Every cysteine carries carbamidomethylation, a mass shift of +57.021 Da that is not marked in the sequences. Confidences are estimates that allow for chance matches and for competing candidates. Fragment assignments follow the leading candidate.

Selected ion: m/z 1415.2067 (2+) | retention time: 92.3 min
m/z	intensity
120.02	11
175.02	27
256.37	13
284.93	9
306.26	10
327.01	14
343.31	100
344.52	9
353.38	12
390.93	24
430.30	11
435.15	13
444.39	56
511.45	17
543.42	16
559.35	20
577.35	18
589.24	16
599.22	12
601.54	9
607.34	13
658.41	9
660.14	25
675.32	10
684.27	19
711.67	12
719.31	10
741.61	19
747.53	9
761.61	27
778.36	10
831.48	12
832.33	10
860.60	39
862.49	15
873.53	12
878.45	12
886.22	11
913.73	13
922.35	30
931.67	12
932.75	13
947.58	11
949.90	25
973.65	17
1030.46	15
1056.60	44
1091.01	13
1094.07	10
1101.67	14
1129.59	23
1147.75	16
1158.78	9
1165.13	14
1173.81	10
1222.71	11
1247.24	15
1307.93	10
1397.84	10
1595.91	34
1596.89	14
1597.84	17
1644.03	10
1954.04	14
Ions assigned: 343.31 y3; 444.39 y4; 543.42 y5; 658.41 y6; 973.65 y9; 1158.78 y11; 1595.91 y16; 607.34 b6; 878.45 b9; 1147.75 b12; 1954.04 b21; 589.24 b6-H2O; 860.60 b9-H2O; 931.67 b10-H2O; 1129.59 b12-H2O; 1596.89 y16 isotope
Candidate peptides: {"TDDGAFATVAVVSPGSPVANPAFDVTPAR": 0.90}
PTMs: none
Formula: C125H193N33O42
Calculated monoisotopic mass: 2828.3981 Da
Share of listed intensity explained: 36%
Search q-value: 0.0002
Protein's organism: Methylorubrum extorquens
Measured neutral mass: 2828.399 Da

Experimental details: Origin (species): Methylorubrum extorquens PA1. Conditions of this sample: strain: PA1; material: bacterial cells. Protease: trypsin. Acquisition: HCD on Orbitrap Fusion. Low-resolution MS/MS; allow 0.5 m/z on fragment masses.